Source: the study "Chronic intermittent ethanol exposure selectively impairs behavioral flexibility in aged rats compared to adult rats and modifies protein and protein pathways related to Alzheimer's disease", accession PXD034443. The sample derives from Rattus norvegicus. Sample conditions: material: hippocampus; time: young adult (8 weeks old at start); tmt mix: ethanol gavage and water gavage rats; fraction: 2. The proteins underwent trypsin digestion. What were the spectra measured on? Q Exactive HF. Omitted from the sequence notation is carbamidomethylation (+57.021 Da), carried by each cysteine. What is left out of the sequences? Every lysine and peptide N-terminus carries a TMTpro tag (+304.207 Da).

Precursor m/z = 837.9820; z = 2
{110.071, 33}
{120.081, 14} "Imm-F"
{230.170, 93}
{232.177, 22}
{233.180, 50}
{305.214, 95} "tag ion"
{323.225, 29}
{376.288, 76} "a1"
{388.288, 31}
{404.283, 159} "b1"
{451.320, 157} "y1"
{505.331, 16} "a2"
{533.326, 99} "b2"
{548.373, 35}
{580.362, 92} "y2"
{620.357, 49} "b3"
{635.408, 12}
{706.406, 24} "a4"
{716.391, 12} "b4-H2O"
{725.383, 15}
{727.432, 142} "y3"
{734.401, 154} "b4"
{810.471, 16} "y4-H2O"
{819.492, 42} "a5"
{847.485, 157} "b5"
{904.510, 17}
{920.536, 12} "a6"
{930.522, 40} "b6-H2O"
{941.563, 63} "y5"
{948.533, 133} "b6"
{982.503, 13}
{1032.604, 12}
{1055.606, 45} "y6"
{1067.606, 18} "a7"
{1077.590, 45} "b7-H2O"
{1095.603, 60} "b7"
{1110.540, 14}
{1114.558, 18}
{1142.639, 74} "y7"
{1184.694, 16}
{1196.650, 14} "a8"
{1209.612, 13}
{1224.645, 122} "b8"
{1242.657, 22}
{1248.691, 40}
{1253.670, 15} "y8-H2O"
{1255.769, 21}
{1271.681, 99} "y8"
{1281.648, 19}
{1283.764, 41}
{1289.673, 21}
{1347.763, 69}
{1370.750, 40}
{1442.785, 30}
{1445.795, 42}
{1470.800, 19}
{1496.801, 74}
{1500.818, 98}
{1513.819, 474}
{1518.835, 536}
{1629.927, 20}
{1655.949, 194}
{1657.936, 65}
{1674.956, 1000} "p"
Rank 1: VESNLTFEK (near certain)
Mods: only the fixed ones | Elemental formula: C63[13C]14H125N13[15N]4O23 | Theoretical neutral mass: 1673.9485 Da | Error: +0.5 ppm | Bond coverage: 8 of 8 | From protein: Serpin family B member 9 (Serpinb9, A0A8I6A0T8) | Location: 264-272 | Taxon: Rattus norvegicus | Measured neutral mass: 1673.949 Da